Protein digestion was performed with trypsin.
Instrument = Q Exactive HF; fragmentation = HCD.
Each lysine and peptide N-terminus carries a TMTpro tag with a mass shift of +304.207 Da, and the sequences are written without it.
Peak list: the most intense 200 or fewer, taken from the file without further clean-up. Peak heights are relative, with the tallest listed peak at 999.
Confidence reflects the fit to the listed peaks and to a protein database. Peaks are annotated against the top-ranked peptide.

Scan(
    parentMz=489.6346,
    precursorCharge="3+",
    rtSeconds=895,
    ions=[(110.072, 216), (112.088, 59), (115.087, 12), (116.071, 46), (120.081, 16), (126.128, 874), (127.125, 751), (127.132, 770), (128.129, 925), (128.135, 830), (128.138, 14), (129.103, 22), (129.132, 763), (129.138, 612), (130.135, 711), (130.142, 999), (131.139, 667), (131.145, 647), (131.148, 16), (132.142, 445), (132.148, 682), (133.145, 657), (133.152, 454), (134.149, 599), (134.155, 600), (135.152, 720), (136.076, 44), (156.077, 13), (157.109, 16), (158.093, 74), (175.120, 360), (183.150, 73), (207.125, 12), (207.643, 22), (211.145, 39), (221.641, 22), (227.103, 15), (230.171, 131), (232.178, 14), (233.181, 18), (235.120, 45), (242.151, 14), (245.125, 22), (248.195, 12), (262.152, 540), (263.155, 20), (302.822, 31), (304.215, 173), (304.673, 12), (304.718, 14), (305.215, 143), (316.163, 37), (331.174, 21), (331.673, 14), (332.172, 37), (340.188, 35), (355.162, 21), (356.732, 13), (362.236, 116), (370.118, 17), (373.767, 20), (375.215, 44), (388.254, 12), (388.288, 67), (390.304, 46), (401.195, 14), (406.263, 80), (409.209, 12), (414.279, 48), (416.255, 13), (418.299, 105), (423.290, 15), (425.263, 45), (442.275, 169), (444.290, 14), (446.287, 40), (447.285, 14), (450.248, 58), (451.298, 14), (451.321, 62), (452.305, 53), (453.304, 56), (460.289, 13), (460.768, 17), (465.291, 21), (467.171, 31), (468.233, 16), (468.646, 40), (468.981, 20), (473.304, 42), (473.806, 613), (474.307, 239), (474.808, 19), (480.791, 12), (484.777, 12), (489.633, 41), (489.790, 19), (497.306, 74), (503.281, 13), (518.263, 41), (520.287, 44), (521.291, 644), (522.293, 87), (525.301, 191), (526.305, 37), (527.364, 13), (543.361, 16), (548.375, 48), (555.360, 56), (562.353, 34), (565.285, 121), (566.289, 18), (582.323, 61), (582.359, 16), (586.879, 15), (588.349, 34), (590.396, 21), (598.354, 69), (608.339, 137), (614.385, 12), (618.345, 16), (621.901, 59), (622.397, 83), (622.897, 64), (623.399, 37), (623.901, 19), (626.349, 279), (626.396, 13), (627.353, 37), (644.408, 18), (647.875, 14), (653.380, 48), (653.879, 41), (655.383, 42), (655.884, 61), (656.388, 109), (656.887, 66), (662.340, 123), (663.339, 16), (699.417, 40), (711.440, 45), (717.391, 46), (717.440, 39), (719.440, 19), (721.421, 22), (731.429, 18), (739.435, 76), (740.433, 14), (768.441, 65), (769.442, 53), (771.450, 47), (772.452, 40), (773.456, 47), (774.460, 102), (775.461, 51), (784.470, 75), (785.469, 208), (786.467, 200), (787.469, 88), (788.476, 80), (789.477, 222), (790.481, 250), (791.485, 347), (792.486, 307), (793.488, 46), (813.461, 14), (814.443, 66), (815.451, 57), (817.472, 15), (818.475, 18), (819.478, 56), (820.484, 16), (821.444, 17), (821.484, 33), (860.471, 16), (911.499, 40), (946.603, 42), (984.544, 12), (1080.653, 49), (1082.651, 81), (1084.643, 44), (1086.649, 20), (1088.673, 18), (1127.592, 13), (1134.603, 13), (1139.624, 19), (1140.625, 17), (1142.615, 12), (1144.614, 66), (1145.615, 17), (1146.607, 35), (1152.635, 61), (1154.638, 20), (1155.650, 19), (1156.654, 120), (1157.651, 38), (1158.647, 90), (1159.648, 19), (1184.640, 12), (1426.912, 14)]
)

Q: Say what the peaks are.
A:
175.120,y1
304.215,y2²⁺
946.603,y5
473.806,y5²⁺
406.263,b1
521.291,b2
618.345,b3
731.429,b4
860.471,b5
157.109,y1-H2O
158.093,y1-NH3
590.396,y2-NH3
719.440,y3-NH3
465.291,y5-NH3²⁺
503.281,b2-H2O
489.633,p³⁺
340.188,internal-PLE
112.088,R-NH3 immonium
305.215,cleaved tag
126.128,reporter ion
127.125,reporter ion
127.132,reporter ion
128.129,reporter ion
128.135,reporter ion
128.138,reporter ion
129.132,reporter ion
129.138,reporter ion
130.135,reporter ion
130.142,reporter ion
131.139,reporter ion
131.145,reporter ion
131.148,reporter ion
132.142,reporter ion
132.148,reporter ion
133.145,reporter ion
133.152,reporter ion
134.149,reporter ion
134.155,reporter ion
135.152,reporter ion
304.718,y2²⁺ isotope
474.307,y5²⁺ isotope
474.808,y5²⁺ 2nd isotope
522.293,b2 isotope

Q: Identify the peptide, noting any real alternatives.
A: TDPLEKR
Match confidence: fairly confident